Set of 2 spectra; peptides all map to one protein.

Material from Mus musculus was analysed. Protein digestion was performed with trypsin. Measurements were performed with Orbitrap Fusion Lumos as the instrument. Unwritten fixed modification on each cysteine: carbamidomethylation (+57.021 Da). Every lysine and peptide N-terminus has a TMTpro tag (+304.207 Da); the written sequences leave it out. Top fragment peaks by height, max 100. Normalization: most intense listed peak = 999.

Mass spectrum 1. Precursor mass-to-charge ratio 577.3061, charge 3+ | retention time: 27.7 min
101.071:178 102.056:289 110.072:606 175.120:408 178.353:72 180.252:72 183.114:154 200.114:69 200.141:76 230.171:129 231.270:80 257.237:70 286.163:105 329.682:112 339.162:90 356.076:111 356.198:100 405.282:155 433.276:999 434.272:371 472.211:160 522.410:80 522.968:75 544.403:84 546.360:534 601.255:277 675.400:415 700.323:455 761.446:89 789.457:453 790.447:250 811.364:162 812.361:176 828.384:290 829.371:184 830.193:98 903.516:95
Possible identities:
- QLENLQVECHR (very strong)
Fragment annotation:
433.276: b1
110.072: H immonium
546.360: b2
700.323: y5
675.400: b3
175.120: y1
828.384: y6
102.056: E immonium
601.255: y4
101.071: Q immonium
811.364: y6-NH3
472.211: y3
405.282: a1

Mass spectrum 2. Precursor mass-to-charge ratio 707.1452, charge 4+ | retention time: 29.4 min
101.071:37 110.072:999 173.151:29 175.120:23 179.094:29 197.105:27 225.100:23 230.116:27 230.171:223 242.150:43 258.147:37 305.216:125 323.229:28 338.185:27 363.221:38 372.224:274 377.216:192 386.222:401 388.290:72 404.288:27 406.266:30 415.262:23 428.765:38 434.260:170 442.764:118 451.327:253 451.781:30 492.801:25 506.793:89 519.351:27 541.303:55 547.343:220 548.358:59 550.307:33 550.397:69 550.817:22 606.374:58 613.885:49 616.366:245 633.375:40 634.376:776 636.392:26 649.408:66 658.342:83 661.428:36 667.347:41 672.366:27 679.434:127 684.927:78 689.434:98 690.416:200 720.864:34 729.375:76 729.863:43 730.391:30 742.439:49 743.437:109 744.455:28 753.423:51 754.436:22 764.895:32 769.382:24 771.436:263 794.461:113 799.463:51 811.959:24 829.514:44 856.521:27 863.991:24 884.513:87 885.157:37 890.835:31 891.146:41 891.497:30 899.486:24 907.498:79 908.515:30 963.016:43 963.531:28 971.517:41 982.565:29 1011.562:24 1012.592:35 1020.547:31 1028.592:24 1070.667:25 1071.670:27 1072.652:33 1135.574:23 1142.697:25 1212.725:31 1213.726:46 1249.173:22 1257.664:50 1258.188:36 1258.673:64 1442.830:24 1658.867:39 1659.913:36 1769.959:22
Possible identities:
- ELSHLQSENDAAKDEVK (very strong)
Fragment annotation:
110.072: H immonium
634.376: b3
386.222: b4++
771.436: b4
451.327: y1
616.366: b3-H2O
547.343: b2
690.416: DAAK internal
377.216: b4-H2O++
434.260: b1
679.434: y3
305.216: cleaved tag
442.764: b5++
794.461: y4
743.437: a4
506.793: b6++
884.513: b5
907.498: y11++
684.927: y7++
729.375: b10++
550.397: y2
649.408: y6++
606.374: a3
541.303: b7-H2O++
753.423: b4-H2O
799.463: y9++
742.439: y8++
613.885: y5++
963.016: y12-NH3++
242.150: LQ internal
971.517: y12++
101.071: Q immonium
661.428: y3-H2O
1012.592: b6
720.864: b10-NH3++
550.307: b7++
764.895: b11++
406.266: a1
519.351: a2
338.185: LSH internal
856.521: a5
197.105: SH-CO internal
863.991: y10++
225.100: SH internal

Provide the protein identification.
Kinesin heavy chain isoform 5A (Kif5a, P33175).

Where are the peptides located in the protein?
ELSHLQSENDAAKDEVK (469-485), QLENLQVECHR (607-617).

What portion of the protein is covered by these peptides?
In residues: 28 of 1027, or 3%.